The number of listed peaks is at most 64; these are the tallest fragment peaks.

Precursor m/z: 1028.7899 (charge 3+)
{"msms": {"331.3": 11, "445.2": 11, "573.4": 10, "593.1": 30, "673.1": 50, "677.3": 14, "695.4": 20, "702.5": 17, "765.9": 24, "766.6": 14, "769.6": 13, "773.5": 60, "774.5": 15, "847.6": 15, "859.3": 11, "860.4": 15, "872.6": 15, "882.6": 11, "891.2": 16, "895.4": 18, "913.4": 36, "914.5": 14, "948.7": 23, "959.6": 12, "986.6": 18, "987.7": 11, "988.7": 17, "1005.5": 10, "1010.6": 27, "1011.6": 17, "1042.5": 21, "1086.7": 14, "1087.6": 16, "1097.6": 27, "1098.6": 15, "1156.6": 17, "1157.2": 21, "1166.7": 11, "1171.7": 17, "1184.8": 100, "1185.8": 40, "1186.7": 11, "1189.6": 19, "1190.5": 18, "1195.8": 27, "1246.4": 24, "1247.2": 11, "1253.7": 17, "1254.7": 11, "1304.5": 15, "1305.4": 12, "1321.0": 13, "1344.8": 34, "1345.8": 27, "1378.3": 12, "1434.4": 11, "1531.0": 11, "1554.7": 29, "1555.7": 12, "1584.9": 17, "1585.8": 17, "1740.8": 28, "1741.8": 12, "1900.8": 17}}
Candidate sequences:
* TSGQASYSMEFDSYGEC[Carbamidomethyl]PTNVAEEIIAK [0.99]
Elemental formula: C131H198N32O50S2 | Calculated mass: 3083.3376 Da | Intensity explained: 73% | Bonds covered: 18 of 27 | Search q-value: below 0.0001 | Organism: Cutibacterium granulosum
Explained peaks: 331.3 y3 +IAK, 573.4 y5 +EI, 702.5 y6 +E, 773.5 y7 +A, 872.6 y8 +V, 986.6 y9 +N, 1087.6 y10 +T, 1184.8 y11 +P, 593.1 y11^2+, 1344.8 y12 +C[Carbamidomethyl], 673.1 y12^2+, 1531.0 y14 +GE, 765.9 y14^2+, 847.6 y15^2+ +Y, 891.2 y16^2+ +S, 948.7 y17^2+ +D, 1086.7 y19^2+ +EF, 1195.8 y21^2+ +SM, 445.2 b5, 695.4 b7 +SY, 913.4 b9 +SM, 1042.5 b10 +E, 1189.6 b11 +F, 1304.5 b12 +D, 1554.7 b14 +SY, 1740.8 b16 +GE, 1900.8 b17 +C[Carbamidomethyl], 1156.6 b21^2+, 1434.4 b26^2+, 1166.7 y11-H2O, 677.3 b7-H2O, 895.4 b9-H2O, 1171.7 b11-H2O, 1321.0 y23^2+ or b24^2+, 774.5 y7 13C, 914.5 b9 13C, 987.7 y9 13C, 1185.8 y11 13C, 1305.4 b12 13C, 1345.8 y12 13C, 1555.7 b14 13C, 1741.8 b16 13C

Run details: Biological source: Cutibacterium granulosum DSM 20700. For digestion, trypsin was used. Run on Orbitrap Fusion Lumos, fragmented with CID. Fragment m/z values are accurate only to about 0.5.